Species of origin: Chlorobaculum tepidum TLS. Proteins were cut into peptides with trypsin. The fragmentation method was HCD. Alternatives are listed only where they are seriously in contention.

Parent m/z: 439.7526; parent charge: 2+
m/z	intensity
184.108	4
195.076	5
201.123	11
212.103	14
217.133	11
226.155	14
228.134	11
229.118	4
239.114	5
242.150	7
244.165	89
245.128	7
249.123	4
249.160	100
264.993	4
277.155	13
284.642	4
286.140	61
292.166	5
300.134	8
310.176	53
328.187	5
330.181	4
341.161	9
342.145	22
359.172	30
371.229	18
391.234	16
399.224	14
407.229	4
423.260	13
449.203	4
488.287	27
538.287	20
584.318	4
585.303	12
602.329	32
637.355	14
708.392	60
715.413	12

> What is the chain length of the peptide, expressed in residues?
It has 8 residues.

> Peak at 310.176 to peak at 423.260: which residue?
gap=113.084; residue=leucine or isoleucine (L/I); residue mass=113.084

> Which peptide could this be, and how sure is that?
GIAVDIYK
Assignment confidence: almost certain, 99%

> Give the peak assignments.
- 310.176: y2
- 423.260: y3
- 538.287: y4
- 637.355: y5
- 708.392: y6
- 242.150: b3
- 292.166: y2-H2O
- 286.140: internal AVD
- 328.187: internal VDI
- 399.224: internal IAVD
Looks chimeric with: YINPFPK, charge 2, m/z 439.74; its peaks: y2 244.165, b2 277.155, y3 391.234, y4 488.287, y5 602.329, y6 715.413